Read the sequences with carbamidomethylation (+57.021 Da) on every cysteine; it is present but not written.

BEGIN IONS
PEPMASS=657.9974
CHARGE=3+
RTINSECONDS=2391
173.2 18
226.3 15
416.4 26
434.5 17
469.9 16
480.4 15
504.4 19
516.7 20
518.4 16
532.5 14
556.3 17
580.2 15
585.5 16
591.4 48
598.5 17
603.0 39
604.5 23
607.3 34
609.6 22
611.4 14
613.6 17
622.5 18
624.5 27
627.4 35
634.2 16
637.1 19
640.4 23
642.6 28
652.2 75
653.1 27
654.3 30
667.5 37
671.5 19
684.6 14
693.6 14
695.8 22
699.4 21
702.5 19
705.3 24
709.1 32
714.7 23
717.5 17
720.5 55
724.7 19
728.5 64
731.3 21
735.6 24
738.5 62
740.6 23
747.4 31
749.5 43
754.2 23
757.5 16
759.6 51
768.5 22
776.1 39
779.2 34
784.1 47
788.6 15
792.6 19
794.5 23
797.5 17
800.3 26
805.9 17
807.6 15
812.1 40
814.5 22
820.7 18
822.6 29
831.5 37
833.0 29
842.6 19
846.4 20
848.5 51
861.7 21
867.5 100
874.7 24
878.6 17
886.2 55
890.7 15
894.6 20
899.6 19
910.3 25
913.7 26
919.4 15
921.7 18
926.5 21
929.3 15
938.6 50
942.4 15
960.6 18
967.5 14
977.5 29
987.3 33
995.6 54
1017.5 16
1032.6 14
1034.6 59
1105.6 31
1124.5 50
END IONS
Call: IRSFYAEAGEQESTKGAK, 99%
PTMs: none; Monoisotopic mass: 1970.9698 Da; Error: +0.3 ppm; Cleavages seen: 9 of 17; Protein's organism: Pogona vitticeps; Neutral mass: 1970.970 Da; Order not shown by the fragments: I1-Y5, S13-A17
Fragment annotation: 434.5 is b7 2+, 469.9 is b8 2+, 504.4 is y5 or b4, 591.4 is y6, 652.2 is prec-H2O 3+, 667.5 is b5, 720.5 is y7, 738.5 is b6, 848.5 is y8, 867.5 is b7, 913.7 is b17 2+, 938.6 is b8, 977.5 is y9, 995.6 is b9, 1034.6 is y10, 1105.6 is y11, 1124.5 is b10

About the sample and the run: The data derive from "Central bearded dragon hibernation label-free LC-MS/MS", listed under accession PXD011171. Species sampled: Pogona vitticeps. For digestion, trypsin was used. The mass spectrometer used for acquisition was Orbitrap Fusion Lumos. Fragment tolerance: 0.5 m/z.